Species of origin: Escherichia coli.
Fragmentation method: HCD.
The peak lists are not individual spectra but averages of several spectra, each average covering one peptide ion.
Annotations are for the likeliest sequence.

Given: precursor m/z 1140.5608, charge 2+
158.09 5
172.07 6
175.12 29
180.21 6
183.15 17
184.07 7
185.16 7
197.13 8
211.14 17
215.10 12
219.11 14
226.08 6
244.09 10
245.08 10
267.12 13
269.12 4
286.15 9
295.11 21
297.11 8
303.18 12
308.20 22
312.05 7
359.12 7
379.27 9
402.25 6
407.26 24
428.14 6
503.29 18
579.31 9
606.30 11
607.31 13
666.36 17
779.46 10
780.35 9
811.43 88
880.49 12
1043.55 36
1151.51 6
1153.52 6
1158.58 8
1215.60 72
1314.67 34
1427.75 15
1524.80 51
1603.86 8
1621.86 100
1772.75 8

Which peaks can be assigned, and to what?
175.12: y1; 303.18: y2; 402.25: y3; 503.29: y4; 666.36: y5; 880.49: y7; 1043.55: y8; 1158.58: y9; 1215.60: y10; 1314.67: y11; 1427.75: y12; 1524.80: y13; 1621.86: y14; 811.43: y14^2+; 215.10: b2; 158.09: y1-17; 286.15: y2-17; 183.15: int PL-28; 211.14: int PL; 226.08: int EN-18; 244.09: int EN; 245.08: int DE; 308.20: int PPL; 359.12: int DEN; 407.26: int PPLV; 579.31: int PPLVGD

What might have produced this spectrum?
- VDENSNPPLVGDYTLYTVQR | 99%

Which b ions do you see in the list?
b2.

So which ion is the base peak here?
mz=1621.86; ion=y14; description=the last 14 residues (PPLVGDYTLYTVQR), charge 1+